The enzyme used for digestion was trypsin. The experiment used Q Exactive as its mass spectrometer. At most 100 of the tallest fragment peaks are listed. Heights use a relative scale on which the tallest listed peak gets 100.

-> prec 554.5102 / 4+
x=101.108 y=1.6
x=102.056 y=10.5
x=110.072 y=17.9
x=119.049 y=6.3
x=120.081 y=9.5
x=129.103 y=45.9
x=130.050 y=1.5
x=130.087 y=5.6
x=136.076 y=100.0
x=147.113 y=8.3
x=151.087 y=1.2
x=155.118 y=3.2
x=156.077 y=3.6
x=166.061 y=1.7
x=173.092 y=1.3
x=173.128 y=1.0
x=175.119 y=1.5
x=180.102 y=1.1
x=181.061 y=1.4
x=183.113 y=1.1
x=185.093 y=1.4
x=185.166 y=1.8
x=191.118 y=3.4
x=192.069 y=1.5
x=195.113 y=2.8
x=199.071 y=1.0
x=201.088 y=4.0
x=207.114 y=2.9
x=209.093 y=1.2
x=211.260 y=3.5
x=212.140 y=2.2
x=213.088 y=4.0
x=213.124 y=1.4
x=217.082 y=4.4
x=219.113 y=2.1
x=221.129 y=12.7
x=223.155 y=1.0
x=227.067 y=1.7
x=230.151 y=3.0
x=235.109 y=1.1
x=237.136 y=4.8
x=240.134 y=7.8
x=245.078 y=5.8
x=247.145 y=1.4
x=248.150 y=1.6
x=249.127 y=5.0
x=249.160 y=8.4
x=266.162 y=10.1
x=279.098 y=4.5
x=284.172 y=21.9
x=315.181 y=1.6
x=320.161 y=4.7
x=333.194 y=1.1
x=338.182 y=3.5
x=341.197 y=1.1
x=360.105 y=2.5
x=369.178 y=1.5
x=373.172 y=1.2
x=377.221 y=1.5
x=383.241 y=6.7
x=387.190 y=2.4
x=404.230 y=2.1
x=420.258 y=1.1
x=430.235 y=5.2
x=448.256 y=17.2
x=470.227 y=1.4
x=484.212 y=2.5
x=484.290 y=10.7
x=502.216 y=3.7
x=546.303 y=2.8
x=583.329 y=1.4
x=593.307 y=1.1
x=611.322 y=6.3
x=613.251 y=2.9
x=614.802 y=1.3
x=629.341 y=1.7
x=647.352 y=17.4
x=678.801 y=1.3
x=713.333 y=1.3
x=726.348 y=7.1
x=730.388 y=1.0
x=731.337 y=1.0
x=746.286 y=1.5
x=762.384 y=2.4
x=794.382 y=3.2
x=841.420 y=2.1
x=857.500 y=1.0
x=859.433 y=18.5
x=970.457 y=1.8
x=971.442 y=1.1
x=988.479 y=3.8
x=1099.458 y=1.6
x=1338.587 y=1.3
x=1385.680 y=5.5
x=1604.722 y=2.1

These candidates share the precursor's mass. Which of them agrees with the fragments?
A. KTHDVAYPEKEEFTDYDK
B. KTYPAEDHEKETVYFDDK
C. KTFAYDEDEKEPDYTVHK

The answer is C, KTFAYDEDEKEPDYTVHK.

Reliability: very high
Identified fragments:
101.11 → a1
102.06 → imm. E
110.07 → imm. H
120.08 → imm. F
129.10 → y1-H2O
130.09 → y1-NH3
136.08 → imm. Y
147.11 → y1
185.09 → internal-PD-CO
191.12 → internal-FA-CO
207.11 → internal-AY-CO
212.14 → b2-H2O
213.09 → internal-PD
213.12 → b2-NH3
217.08 → internal-DE-CO
219.11 → internal-FA
227.07 → internal-DE-H2O
230.15 → b2
235.11 → internal-AY
237.14 → internal-VH
245.08 → internal-DE
266.16 → y2-H2O
279.10 → internal-YD
284.17 → y2
320.16 → internal-TFA
338.18 → internal-TVH
360.11 → internal-DED
369.18 → internal-EKE-H2O
373.17 → internal-DEK
377.22 → b3
383.24 → y3
387.19 → internal-EKE
448.26 → b4
470.23 → internal-KEPD
484.29 → y4
502.22 → internal-EDEK
583.33 → a5
593.31 → b5-H2O
611.32 → b5
614.80 → y10-NH3^2+
629.34 → y5-H2O
647.35 → y5
678.80 → b11^2+
713.33 → internal-PDYTVH
726.35 → b6
762.38 → y6
841.42 → y7-H2O
859.43 → y7
970.46 → y8-H2O
971.44 → y8-NH3
988.48 → y8
1099.46 → b9
1338.59 → b11-H2O
1604.72 → y13